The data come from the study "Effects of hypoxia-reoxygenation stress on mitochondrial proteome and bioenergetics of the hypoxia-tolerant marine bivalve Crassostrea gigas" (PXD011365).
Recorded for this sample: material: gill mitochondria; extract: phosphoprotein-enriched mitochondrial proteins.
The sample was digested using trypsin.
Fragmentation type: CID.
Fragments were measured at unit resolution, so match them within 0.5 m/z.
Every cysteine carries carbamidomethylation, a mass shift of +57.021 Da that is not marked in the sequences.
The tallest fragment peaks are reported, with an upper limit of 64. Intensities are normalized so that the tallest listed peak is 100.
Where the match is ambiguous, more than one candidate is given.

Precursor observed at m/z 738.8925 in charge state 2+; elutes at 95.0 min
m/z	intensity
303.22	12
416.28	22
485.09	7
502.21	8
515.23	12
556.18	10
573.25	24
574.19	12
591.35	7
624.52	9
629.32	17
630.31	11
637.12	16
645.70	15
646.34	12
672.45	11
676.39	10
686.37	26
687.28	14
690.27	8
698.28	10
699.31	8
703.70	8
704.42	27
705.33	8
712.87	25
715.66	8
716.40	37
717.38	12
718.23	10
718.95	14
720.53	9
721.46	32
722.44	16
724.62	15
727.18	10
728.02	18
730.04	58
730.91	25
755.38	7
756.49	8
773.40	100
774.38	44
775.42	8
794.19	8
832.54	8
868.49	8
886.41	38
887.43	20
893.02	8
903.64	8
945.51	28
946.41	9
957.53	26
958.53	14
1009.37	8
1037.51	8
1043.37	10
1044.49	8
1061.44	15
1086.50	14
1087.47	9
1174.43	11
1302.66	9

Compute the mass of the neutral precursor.
The calculation (m/z − 1.00728) × 2 returns 1475.770 Da.

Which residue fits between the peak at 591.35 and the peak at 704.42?
A residue mass of 113.08, that of leucine or isoleucine (L/I), matches the observed gap of 113.07.

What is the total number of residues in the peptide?
Residue count: 14.

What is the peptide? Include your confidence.
SVGFEALGSNVIQR (prob. 99%)

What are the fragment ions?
[(303.22, "y2+"), (416.28, "y3+"), (502.21, "b5-H2O+"), (515.23, "y4+"), (573.25, "b6-H2O+"), (574.19, "b6-H2O+ M+1"), (591.35, "b6+"), (629.32, "y5+"), (676.39, "a7+"), (686.37, "b7-H2O+"), (687.28, "b7-H2O+ M+1"), (704.42, "b7+"), (705.33, "b7+ M+1"), (716.40, "y6+"), (717.38, "y6+ M+1"), (730.04, "prec-H2O++"), (755.38, "y7-H2O+"), (773.40, "y7+"), (774.38, "y7+ M+1"), (868.49, "y8-H2O+"), (886.41, "y8+"), (887.43, "y8+ M+1"), (957.53, "y9+"), (958.53, "y9+ M+1"), (1061.44, "b11+"), (1086.50, "y10+"), (1087.47, "y10+ M+1"), (1302.66, "b13+")]

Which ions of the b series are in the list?
b6, b7, b11 and b13.